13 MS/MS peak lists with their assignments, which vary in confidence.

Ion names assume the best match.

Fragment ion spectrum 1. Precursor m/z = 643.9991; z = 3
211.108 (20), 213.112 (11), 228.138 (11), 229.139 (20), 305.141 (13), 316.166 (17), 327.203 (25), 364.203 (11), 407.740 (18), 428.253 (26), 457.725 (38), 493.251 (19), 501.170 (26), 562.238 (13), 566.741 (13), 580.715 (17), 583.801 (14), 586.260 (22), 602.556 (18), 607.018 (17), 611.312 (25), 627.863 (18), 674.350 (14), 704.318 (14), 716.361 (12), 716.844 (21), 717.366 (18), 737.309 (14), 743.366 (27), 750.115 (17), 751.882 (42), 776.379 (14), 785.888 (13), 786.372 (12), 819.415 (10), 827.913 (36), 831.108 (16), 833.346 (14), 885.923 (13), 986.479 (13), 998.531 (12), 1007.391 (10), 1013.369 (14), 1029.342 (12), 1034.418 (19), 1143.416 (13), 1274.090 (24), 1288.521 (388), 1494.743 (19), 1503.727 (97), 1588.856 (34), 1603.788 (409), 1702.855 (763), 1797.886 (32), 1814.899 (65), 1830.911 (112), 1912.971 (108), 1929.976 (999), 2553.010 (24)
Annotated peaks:
786.372 y6
457.725 y7 2+
493.251 y8 2+
716.361 y11 2+
751.882 y12 2+
1603.788 y13
1702.855 y14
1830.911 y15
228.138 b2
327.203 b3
428.253 b4
407.740 b7 2+
316.166 y5-H2O 2+
743.366 y12-NH3 2+
211.108 b2-NH3
998.531 b9-H2O
1929.976 precursor
Likeliest peptide: VQVTAK[hydroxyisobutyryl]TMAQHEELMK (confidence 90%)
Elemental formula: C82H140N22O27S2 | Matched intensity: 66% | Bond coverage: 9 of 15 | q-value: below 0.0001 | Source protein: Nucleoprotein TPR (Tpr, F6ZDS4) | Organism: Mus musculus | Measured neutral mass: 1928.975 Da

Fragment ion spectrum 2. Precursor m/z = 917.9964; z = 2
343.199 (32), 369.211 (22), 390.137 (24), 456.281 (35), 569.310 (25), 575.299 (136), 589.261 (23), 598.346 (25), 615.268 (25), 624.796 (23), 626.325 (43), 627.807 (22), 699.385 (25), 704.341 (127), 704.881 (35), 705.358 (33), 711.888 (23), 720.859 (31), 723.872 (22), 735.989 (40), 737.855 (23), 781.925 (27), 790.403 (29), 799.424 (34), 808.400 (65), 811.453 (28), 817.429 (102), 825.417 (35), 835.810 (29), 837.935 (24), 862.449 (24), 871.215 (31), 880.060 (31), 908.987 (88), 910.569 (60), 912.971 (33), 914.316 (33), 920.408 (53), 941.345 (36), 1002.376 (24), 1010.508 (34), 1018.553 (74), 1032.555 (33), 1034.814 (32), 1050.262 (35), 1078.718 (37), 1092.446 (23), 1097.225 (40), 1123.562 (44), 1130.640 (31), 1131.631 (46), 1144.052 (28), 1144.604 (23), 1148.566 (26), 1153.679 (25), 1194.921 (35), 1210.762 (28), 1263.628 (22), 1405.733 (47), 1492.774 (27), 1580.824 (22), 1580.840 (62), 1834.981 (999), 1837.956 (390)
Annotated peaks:
575.299 y5
704.341 y6
817.429 y7
1130.640 y9
1405.733 y11
1492.774 y12
790.403 y13 2+
343.199 b4
705.358 b7
1018.553 b9
1131.631 b10
799.424 y7-H2O
837.935 y14-H2O 2+
908.987 precursor-H2O 2+
Likeliest peptide: AALSSFQK[hydroxyisobutyryl]VLELEGEK (confidence 40%); or anything else (confidence 60%)
Measured neutral mass: 1833.978 Da

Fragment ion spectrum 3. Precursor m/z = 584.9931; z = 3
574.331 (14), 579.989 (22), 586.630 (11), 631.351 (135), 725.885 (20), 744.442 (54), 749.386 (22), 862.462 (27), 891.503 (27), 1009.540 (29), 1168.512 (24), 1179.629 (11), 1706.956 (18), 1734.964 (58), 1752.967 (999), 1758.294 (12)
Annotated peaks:
744.442 y5
891.503 y6
749.386 b7
862.462 b8
1009.540 b9
1752.967 precursor
Likeliest peptide: SLYLNASLFQNLK[hydroxyisobutyryl]R (confidence 40%); or anything else (confidence 60%)
Measured neutral mass: 1751.957 Da

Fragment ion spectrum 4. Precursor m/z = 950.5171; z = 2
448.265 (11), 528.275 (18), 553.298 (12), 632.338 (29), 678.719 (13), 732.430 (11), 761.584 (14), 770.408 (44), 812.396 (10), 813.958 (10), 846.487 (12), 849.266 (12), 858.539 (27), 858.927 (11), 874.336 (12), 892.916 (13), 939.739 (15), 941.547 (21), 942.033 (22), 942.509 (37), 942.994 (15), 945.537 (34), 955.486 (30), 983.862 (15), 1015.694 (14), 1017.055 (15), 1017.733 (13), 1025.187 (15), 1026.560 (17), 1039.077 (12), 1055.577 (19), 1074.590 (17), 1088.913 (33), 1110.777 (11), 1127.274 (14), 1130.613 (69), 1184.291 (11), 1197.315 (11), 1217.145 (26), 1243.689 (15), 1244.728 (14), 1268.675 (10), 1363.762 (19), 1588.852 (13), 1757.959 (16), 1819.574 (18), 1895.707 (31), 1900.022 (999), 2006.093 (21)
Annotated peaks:
632.338 y5
945.537 y7
1130.613 y9
1243.689 y10
1757.959 y15
528.275 b6
770.408 b8
955.486 b10
1268.675 b12
1055.577 y8-H2O
1900.022 precursor
Likeliest peptide: AAGLQSEIGQVK[hydroxyisobutyryl]QELSR (confidence 40%); or anything else (confidence 60%)
Measured neutral mass: 1899.020 Da

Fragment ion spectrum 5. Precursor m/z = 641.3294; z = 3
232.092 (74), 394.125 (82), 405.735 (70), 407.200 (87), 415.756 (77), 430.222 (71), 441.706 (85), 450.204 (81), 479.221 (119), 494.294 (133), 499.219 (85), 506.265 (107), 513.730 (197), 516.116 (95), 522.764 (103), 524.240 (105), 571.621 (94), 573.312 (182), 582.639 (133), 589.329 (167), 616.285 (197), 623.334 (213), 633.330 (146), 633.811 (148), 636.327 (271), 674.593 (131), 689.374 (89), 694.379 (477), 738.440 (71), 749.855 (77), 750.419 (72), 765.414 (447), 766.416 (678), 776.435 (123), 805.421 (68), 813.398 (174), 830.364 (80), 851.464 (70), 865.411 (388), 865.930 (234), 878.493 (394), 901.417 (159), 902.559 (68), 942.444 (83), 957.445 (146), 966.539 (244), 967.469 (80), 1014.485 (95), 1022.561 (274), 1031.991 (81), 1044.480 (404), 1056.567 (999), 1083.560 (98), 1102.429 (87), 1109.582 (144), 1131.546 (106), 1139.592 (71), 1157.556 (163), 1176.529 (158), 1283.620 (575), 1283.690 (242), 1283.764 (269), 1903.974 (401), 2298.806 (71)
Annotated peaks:
494.294 y4
623.334 y5
694.379 y6
765.414 y7
878.493 y8
1022.561 y10
1109.582 y11
813.398 b7
407.200 b7 2+
957.445 b9
479.221 b9 2+
1044.480 b10
1157.556 b11
805.421 y15-NH3 2+
450.204 b5-H2O
441.706 b8-H2O 2+
513.730 b10-H2O 2+
749.855 b15-NH3 2+
232.092 SGS internal
Likeliest peptide: GTHTAMK[hydroxyisobutyryl]SGSLAAESIFK (confidence 40%); or anything else (confidence 60%)
Measured neutral mass: 1920.966 Da

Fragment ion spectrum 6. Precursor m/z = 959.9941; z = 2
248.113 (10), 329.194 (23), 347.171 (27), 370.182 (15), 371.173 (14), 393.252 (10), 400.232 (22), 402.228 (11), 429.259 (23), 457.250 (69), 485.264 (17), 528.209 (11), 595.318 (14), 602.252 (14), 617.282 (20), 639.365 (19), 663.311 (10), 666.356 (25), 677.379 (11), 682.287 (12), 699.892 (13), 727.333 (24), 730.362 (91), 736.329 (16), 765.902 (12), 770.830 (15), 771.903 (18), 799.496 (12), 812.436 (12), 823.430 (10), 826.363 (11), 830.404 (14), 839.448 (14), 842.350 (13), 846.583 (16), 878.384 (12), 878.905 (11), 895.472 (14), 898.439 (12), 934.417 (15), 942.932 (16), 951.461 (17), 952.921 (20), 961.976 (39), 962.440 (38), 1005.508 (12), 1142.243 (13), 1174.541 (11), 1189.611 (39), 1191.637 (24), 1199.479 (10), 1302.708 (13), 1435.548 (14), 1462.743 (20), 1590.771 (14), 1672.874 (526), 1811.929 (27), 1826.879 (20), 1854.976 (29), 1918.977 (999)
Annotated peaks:
329.194 y3
400.232 y4
1189.611 y10
595.318 y10 2+
1302.708 y11
1462.743 y12
1672.874 y14
457.250 b4
617.282 b5
730.362 b6
1590.771 b13
393.252 b4-CH4SO
1918.977 precursor
371.173 PIC[Carbamidomethyl] internal
Likeliest peptide: VM[Oxidation]PIC[Carbamidomethyl]LPSK[hydroxyisobutyryl]DYIAPGR (confidence 35%); or anything else (confidence 65%)
Measured neutral mass: 1917.974 Da

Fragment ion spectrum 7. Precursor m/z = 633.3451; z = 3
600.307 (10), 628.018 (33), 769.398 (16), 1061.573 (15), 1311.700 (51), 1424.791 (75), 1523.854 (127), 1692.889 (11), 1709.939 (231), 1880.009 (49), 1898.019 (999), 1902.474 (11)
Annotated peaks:
1061.573 y8
1311.700 y10
1424.791 y11
1523.854 y12
1709.939 y13
769.398 b12 2+
1692.889 y13-NH3
1898.019 precursor
Likeliest peptide: STWVILHHK[Carboxymethyl]VYDLTK (confidence 35%); or anything else (confidence 65%)
Measured neutral mass: 1897.013 Da

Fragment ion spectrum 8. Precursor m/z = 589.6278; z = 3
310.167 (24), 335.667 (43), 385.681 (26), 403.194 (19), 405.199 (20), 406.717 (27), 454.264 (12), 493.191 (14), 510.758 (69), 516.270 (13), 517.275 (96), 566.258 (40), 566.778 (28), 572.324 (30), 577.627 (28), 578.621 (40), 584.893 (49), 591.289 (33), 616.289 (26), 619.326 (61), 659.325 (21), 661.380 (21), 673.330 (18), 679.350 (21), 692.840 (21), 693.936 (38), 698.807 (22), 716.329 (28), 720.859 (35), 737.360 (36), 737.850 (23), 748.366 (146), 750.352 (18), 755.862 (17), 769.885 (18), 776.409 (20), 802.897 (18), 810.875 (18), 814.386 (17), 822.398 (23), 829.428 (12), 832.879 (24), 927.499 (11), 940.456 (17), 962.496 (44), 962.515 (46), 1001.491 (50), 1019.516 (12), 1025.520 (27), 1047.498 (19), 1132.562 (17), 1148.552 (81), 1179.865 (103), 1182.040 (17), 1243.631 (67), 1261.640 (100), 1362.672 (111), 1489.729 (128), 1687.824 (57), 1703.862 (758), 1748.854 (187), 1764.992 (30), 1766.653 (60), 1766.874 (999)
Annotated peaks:
405.199 y3
619.326 y5
310.167 y5 2+
748.366 y6
962.496 y7
517.275 y8 2+
403.194 b7 2+
1019.516 b8
1148.552 b9
1261.640 b10
1362.672 b11
810.875 b13 2+
716.329 b6-H2O
1001.491 b8-H2O
566.258 b9-NH3 2+
1243.631 b10-H2O
673.330 b11-NH3 2+
737.360 b12-H2O 2+
737.850 b12-NH3 2+
1766.874 precursor
Likeliest peptide: EKM[Oxidation]DLTAK[hydroxyisobutyryl]ELTEEK (confidence 90%)
Elemental formula: C74H127N17O30S | Matched intensity: 47% | Bond coverage: 7 of 13 | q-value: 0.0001 | Source protein: Malate dehydrogenase, cytoplasmic (Mdh1, P14152) | Organism: Mus musculus | Measured neutral mass: 1765.862 Da

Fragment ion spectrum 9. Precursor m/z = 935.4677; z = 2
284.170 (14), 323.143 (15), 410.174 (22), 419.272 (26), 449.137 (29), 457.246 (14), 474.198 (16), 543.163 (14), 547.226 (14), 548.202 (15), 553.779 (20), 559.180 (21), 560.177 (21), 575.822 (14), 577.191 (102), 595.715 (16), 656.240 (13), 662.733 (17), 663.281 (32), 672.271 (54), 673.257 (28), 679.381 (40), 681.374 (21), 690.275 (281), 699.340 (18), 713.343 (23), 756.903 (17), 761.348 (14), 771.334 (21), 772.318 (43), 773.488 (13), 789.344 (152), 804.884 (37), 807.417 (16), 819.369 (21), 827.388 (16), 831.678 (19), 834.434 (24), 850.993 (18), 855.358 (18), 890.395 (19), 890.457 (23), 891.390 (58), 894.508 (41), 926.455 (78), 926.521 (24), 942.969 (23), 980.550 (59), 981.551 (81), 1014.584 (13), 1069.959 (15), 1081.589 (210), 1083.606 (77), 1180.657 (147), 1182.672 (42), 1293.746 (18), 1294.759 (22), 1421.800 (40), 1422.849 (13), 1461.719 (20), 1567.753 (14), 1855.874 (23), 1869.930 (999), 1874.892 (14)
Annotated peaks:
679.381 y6
980.550 y8
1081.589 y9
1180.657 y10
1293.746 y11
1421.800 y12
834.434 y14 2+
449.137 b4
577.191 b5
690.275 b6
789.344 b7
890.395 b8
559.180 b5-H2O
560.177 b5-NH3
672.271 b6-H2O
673.257 b6-NH3
771.334 b7-H2O
772.318 b7-NH3
761.348 a7
926.455 precursor-H2O 2+
1869.930 precursor
1294.759 y11 13C
Likeliest peptide: SDMDQIVTSK[hydroxyisobutyryl]NFLTGK (confidence 40%); or anything else (confidence 60%)
Measured neutral mass: 1868.921 Da

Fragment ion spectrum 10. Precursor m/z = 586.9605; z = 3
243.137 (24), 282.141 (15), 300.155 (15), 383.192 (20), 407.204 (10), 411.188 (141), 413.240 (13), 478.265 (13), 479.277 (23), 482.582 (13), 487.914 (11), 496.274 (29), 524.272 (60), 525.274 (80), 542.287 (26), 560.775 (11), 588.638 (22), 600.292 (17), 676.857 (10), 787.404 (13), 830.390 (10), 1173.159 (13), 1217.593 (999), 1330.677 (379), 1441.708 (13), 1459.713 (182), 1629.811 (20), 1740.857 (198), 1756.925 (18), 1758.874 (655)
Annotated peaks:
560.775 y8 2+
1217.593 y9
1330.677 y10
1459.713 y11
1629.811 y13
300.155 b3
542.287 b5
600.292 y9-H2O 2+
1441.708 y11-H2O
282.141 b3-H2O
411.188 b4-H2O
524.272 b5-H2O
1758.874 precursor
243.137 LE internal
413.240 GLEL internal
Likeliest peptide: EGLELPEDEEEK[hydroxyisobutyryl]KK (confidence 20%); or EGLELPEDEEEKK[hydroxyisobutyryl]K (confidence 15%); or anything else (confidence 65%)
Positional isomers that this scan does not fully resolve.
Measured neutral mass: 1757.860 Da

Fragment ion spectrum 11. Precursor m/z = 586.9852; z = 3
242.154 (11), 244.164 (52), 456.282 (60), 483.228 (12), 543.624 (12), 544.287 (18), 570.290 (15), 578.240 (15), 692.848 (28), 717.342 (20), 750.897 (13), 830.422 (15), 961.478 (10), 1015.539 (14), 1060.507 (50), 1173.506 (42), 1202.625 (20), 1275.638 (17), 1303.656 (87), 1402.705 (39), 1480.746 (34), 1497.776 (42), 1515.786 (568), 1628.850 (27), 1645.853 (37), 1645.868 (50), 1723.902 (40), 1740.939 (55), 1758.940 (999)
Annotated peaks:
244.164 y2
570.290 y5
1202.625 y10
1303.656 y11
1645.853 y13
242.154 b2
456.282 b3
1515.786 b12
750.897 y12-NH3 2+
1628.850 y13-NH3
1015.539 b8-H2O
1497.776 b12-H2O
1758.940 precursor
483.228 RPND internal
Likeliest peptide: IQK[hydroxyisobutyryl]TEISFRPNDPK (confidence 40%); or anything else (confidence 60%)
Measured neutral mass: 1757.934 Da

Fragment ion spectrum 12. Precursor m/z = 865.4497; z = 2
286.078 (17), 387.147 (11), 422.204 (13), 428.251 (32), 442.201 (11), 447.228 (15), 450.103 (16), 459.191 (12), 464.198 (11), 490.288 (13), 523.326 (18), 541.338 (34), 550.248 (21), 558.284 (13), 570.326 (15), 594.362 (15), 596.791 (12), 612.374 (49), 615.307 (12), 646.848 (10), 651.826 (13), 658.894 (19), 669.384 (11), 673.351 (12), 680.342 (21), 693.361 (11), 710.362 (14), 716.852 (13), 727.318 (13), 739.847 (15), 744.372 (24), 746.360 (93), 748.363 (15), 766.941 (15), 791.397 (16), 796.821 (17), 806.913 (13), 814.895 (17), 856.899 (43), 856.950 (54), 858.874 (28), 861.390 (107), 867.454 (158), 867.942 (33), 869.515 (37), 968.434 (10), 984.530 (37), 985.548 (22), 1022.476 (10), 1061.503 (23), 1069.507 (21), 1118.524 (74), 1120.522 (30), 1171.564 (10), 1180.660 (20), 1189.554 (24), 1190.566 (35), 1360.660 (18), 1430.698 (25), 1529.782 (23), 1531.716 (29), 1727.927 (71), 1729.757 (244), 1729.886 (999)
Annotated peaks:
550.248 y4
746.360 y6
861.390 y7
1061.503 y8
1118.524 y9
1189.554 y10
651.826 y11 2+
680.342 y12 2+
1430.698 y13
1529.782 y14
428.251 b5
541.338 b6
612.374 b7
669.384 b8
869.515 b9
984.530 b10
1180.660 b12
1171.564 y10-H2O
806.913 y15-H2O 2+
523.326 b6-H2O
594.362 b7-H2O
856.950 precursor-NH3 2+
1729.886 precursor
Likeliest peptide: VTVAGLAGK[Lactyl]DPVQC[Carbamidomethyl]SR (confidence 90%)
Elemental formula: C72H124N22O25S | Matched intensity: 61% | Bond coverage: 10 of 15 | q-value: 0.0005 | Source protein: Parkinson disease protein 7 homolog (Park7, Q99LX0) | Organism: Mus musculus | Measured neutral mass: 1728.885 Da

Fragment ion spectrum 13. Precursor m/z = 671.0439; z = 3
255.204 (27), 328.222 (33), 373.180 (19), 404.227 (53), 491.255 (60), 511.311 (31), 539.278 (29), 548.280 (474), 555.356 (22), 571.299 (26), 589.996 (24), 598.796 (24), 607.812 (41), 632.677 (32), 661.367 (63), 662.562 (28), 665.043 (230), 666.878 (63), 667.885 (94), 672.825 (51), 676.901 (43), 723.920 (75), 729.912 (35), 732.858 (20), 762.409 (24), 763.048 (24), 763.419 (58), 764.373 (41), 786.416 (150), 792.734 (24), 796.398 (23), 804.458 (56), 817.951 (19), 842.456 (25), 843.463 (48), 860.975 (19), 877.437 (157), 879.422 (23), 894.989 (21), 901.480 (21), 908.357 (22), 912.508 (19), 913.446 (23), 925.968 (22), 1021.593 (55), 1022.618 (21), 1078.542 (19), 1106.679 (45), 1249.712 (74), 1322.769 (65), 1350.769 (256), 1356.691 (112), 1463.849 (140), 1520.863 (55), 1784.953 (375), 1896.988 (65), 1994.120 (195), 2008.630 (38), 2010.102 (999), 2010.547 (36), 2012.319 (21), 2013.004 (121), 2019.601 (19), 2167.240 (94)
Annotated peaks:
404.227 y4
491.255 y5
548.280 y6
661.367 y7
762.409 y8
877.437 y9
539.278 y11 2+
607.812 y12 2+
1356.691 y14
842.456 y16 2+
1784.953 y17
328.222 b3
1021.593 b9
511.311 b9 2+
1249.712 b11
1350.769 b12
1463.849 b13
1520.863 b14
804.458 b15 2+
598.796 y12-H2O 2+
666.878 b12-H2O 2+
723.920 b13-NH3 2+
1322.769 a12
665.043 precursor-H2O 3+
Likeliest peptide: LLTLK[hydroxyisobutyryl]AAHSIDTLGSASAR (confidence 90%)
Elemental formula: C87H151N25O29 | Matched intensity: 49% | Bond coverage: 12 of 18 | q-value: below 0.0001 | Source protein: Acyl-CoA dehydrogenase family member 11 (Acad11, Q80XL6) | Organism: Mus musculus | Measured neutral mass: 2010.110 Da

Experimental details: In terms of species, the sample is from Mus musculus. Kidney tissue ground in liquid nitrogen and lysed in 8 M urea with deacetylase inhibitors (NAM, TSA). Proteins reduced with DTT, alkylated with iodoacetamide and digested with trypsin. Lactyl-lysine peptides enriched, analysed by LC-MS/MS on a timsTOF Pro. Protease used: trypsin. The instrument in this experiment was timsTOF Pro. Where isotope peaks gave a fragment's charge, it was converted to its singly charged m/z.